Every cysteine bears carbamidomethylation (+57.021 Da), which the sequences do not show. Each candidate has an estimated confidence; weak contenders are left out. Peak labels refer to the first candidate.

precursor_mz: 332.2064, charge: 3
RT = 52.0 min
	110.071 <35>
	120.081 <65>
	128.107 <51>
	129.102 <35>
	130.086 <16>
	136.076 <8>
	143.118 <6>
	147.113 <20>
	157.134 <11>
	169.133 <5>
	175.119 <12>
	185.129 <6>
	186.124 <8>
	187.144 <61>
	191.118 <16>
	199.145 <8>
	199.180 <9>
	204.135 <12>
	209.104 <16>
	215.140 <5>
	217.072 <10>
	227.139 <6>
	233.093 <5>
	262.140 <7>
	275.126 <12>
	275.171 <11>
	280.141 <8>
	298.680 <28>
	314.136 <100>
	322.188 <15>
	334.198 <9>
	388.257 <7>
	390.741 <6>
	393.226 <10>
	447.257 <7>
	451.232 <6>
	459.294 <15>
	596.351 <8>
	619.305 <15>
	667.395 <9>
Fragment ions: a2 = 187.14; y1-H2O = 129.10; imm H = 110.07; y6^2+ = 298.68; y1 = 147.11; y1-NH3 = 130.09; y5 = 459.29; internal-LAH = 322.19; y2 = 204.14; y3 = 275.17; internal-LAHA = 393.23; y7^2+ = 334.20; y7 = 667.40; y2-H2O = 186.12; internal-AHA = 280.14; y6 = 596.35; y4 = 388.26; y8^2+ = 390.74; b2 = 215.14
Candidates:
1. TLLAHAIAGK	99%
Calculated mass: 993.5971 Da
Mass error: +0.3 ppm
Explained intensity: 46%
Bonds covered: 8 of 9
Neutral mass: 993.597 Da
Residues whose order the peaks leave open: T1-L2

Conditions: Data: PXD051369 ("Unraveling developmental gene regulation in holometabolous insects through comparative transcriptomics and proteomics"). The sample originates from Bombyx mori. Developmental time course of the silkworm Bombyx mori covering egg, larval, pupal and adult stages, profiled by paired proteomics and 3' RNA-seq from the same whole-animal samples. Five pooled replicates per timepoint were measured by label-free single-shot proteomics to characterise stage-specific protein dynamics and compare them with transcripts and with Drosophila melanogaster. Experimental condition: material: whole animal; time: egg, freshly laid (white); stage: egg. Protease for the digest: trypsin. Data were collected with HCD fragmentation on Orbitrap Exploris 480.